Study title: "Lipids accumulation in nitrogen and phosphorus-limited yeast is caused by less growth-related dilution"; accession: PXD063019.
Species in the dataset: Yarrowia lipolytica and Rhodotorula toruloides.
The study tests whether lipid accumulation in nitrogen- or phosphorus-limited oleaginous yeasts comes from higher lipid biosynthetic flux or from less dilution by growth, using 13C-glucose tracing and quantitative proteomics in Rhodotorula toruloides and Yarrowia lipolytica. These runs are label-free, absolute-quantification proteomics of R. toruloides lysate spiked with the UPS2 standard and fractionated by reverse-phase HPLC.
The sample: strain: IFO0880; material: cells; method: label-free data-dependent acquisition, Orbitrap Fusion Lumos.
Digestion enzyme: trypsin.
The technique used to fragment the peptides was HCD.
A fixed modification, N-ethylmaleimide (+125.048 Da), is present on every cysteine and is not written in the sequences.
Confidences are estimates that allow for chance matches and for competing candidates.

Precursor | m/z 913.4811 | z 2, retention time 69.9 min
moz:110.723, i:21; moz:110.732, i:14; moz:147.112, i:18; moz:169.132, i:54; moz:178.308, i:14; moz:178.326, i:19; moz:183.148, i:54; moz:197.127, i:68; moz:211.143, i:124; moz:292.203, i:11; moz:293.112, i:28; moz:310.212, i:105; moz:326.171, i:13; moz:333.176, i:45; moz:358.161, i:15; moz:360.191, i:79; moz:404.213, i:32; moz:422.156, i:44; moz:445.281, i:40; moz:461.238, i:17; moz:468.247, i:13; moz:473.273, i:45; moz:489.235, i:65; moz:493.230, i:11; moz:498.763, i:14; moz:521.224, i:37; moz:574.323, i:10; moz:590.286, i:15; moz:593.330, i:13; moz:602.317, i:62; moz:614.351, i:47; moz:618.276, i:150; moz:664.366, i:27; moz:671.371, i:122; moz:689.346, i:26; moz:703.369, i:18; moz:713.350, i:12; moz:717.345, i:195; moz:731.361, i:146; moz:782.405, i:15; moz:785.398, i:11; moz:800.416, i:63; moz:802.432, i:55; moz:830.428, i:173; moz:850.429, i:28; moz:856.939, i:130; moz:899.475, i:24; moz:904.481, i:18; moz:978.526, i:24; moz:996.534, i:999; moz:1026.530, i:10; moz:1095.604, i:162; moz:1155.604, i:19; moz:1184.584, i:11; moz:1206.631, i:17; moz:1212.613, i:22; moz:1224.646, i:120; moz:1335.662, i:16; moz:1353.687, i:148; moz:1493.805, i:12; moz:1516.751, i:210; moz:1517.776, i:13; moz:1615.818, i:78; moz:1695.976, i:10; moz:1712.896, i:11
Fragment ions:
ion	m/z
y1 +K	147.112
y3 +GE	333.176
y4 +A	404.213
y6 +PL	614.351
y7 +G	671.371
y8 +E	800.416
y9 +V	899.475
y10 +P	996.534
y11 +V	1095.604
y12 +E	1224.646
y13 +E	1353.687
y14 +Y	1516.751
y15 +V	1615.818
y16++ +P	856.939
b2 +IP	211.143
b3 +V	310.212
b4 +Y	473.273
b5 +E	602.317
b6 +E	731.361
b7 +V	830.428
b11	1212.613
y8-H2O	782.405
y10-H2O	978.526
y12-H2O	1206.631
b3-H2O	292.203
b6-H2O	713.350
a2	183.148
a4	445.281
a5	574.323
a6	703.369
a7	802.432
prec-H2O++	904.481
int(PV-CO)	169.132
int(PV)	197.127
int(YE)	293.112
int(EVP)	326.171
int(EEV)	358.161
int(PVY)	360.191
int(YEE)	422.156
int(PLAGE)	468.247
int(PVYE)	489.235
int(VYEE)	521.224
int(PVEGPL)	593.330
int(PVYEE)	618.276
int(PVYEEV)	717.345
Rank 1: IPVYEEVPVEGPLAGEK
Certainty: 99%
Mods: none
Formula: C84H132N18O27
Theoretical neutral mass: 1824.9509 Da
Error: -1.8 ppm
Explained intensity: 92%
Stretches of unproven order: P12-L13, G15-E16